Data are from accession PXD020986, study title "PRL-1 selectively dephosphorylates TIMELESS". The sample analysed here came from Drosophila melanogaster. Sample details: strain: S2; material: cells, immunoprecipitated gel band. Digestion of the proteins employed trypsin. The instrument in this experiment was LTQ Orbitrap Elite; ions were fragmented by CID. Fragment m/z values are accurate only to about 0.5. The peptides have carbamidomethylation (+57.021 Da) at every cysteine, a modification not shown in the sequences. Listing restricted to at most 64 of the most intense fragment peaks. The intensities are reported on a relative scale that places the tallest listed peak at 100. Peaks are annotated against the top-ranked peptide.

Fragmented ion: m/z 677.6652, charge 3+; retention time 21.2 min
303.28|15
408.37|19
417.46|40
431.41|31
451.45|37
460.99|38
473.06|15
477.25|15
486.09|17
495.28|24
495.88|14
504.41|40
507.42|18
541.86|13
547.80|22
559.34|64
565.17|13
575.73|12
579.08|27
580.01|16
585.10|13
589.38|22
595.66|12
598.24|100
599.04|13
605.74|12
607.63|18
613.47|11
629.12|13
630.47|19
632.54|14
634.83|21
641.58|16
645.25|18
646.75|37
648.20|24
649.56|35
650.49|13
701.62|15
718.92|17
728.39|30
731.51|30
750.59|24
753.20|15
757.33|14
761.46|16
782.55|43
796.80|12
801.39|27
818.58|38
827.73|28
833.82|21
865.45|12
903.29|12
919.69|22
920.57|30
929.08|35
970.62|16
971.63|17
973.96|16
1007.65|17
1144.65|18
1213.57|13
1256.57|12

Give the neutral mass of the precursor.
Evaluating 3 × (m/z − 1.00728) gives 2029.974 Da.

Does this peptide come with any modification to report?
No reportable modification.

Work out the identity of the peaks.
303.28 y_2 +QR
431.41 y_3 +Q
559.34 y_4 +Q
630.47 y_5 +A
731.51 y_6 +T
818.58 y_7 +S
919.69 y_8 +T
641.58 y_12++
507.42 b_5
649.56 b_7 +AA
750.59 b_8 +T
1213.57 b_13
607.63 b_13++
701.62 b_15++ +ST
929.08 b_19++
613.47 y_5-NH3
1007.65 b_11-H2O
632.54 b_7-NH3 or y_12-H2O++
650.49 b_7 isotope

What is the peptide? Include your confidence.
HNAAIAATTSSSTSTAQQQR [firm]

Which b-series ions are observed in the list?
b5, b7, b8, b13, b15 and b19.

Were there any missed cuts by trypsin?
No missed cleavages.

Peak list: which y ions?
y2, y3, y4, y5, y6, y7, y8 and y12.

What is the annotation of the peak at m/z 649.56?
The ion observed at m/z 649.56 is b_7. It represents the first 7 residues (HNAAIAA), charge 1+.